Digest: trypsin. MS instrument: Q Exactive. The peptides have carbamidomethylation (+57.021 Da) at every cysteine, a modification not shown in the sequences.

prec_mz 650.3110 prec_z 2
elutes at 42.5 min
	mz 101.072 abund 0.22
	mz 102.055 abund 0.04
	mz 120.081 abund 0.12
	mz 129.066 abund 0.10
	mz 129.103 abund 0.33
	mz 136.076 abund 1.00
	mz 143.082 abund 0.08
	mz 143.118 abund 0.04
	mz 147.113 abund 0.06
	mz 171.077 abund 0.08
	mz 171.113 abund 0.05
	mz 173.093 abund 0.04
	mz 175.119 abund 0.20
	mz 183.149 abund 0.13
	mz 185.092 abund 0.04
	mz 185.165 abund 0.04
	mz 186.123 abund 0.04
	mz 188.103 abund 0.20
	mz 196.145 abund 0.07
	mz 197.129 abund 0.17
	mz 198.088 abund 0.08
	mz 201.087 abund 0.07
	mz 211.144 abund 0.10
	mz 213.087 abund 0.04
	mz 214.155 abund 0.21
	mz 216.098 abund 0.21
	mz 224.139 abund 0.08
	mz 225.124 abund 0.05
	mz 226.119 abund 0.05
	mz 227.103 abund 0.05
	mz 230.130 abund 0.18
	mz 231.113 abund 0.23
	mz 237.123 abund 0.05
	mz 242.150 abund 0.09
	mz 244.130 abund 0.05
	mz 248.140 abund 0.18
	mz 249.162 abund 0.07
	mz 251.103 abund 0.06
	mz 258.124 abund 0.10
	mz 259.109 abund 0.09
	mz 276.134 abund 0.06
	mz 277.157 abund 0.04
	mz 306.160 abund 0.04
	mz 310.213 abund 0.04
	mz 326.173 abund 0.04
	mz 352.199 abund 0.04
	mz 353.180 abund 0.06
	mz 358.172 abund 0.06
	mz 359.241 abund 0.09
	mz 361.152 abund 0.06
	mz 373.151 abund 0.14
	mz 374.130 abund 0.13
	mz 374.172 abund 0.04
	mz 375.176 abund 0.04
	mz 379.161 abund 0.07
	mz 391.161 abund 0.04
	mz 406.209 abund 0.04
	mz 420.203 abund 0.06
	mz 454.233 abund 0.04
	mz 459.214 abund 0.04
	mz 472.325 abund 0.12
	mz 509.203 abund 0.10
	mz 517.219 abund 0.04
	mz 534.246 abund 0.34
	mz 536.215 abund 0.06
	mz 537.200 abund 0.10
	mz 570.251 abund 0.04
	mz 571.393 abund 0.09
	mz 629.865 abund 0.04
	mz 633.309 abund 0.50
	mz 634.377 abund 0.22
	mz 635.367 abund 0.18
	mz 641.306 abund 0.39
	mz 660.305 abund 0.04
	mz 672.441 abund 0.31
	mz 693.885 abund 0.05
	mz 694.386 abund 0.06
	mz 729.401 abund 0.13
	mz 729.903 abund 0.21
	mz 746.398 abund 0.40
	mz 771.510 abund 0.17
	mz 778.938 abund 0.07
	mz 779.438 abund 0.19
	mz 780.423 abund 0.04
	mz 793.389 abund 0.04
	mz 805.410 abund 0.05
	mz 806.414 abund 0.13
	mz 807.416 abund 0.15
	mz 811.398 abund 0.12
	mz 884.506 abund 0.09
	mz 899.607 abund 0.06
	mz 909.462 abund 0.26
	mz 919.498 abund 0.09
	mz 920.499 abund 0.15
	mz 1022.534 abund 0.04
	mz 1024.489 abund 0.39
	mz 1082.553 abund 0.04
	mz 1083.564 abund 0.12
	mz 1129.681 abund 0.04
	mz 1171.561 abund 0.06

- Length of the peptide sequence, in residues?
  10 residues in total.

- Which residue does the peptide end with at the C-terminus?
  Residue: arginine (R).

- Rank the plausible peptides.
  QFDYLVNNMR, 99%

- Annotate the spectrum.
  * 101.072 = a1
* 120.081 = Imm-F
* 136.076 = Imm-Y
* 175.119 = y1
* 248.140 = a2
* 249.162 = internal YL-CO
* 258.124 = b2-H2O
* 259.109 = b2-NH3
* 276.134 = b2
* 277.157 = internal YL
* 306.160 = y2
* 373.151 = b3-H2O
* 391.161 = b3
* 420.203 = y3
* 517.219 = y4-NH3
* 534.246 = y4
* 536.215 = b4-H2O
* 537.200 = b4-NH3
* 633.309 = y5
* 641.306 = parent-H2O^2
* 746.398 = y6
* 909.462 = y7
* 1024.489 = y8
* 1171.561 = y9
Probable second peptide in the scan: QLQTGGKDPLVAEENDKVTVIALR, charge 4, m/z 649.36; its peaks: b2 242.150, y3 359.241, y4 472.325, y5 571.393, y6 672.441, y7 771.510, y8 899.607